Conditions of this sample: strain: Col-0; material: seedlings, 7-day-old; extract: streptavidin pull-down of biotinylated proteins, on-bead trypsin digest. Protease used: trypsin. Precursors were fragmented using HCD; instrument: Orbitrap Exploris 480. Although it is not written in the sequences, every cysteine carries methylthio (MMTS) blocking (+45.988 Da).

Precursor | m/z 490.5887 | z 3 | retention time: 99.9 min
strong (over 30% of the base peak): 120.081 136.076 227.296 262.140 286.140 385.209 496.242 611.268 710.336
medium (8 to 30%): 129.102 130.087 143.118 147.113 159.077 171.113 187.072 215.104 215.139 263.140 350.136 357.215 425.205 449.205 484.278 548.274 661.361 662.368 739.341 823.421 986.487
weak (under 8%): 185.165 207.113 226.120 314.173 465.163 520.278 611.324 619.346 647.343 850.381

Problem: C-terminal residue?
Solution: Lysine, K.

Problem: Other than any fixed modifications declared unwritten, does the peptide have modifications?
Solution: No, there is none to report.

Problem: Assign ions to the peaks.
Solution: y1 +K = 147.11 | y2 +D = 262.14 | y3 +Y = 425.21 | y4 +A = 496.24 | y5 +D = 611.27 | y6 +V = 710.34 | y7 +L = 823.42 | y8 +Y = 986.49 | b2 +VD = 215.10 | b3 +A = 286.14 | b4 +V = 385.21 | b5 +V = 484.28 | b6 +Y = 647.34 | y1-H2O = 129.10 | y1-NH3 = 130.09 | a4 = 357.22 | a6 = 619.35 | int(AV-CO) = 143.12 | int(DA-CO) = 159.08 | int(AV) = 171.11 | int(DA) = 187.07 | int(VY) = 263.14 | int(DAY) = 350.14 | int(VDAY) = 449.21 | int(DAYD) = 465.16 | immonium Y = 136.08

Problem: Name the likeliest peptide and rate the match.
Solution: VDAVVYLVDAYDK [99%]

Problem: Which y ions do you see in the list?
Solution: y1, y2, y3, y4, y5, y6, y7 and y8.

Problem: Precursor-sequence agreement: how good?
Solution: m/z calculated: 490.5889. Resulting error: -0.5 ppm.

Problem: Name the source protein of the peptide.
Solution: Small COPII coat GTPase SAR1A (SAR1A, O04834), residues 88 to 100; it is shared, with other genes numbering 3.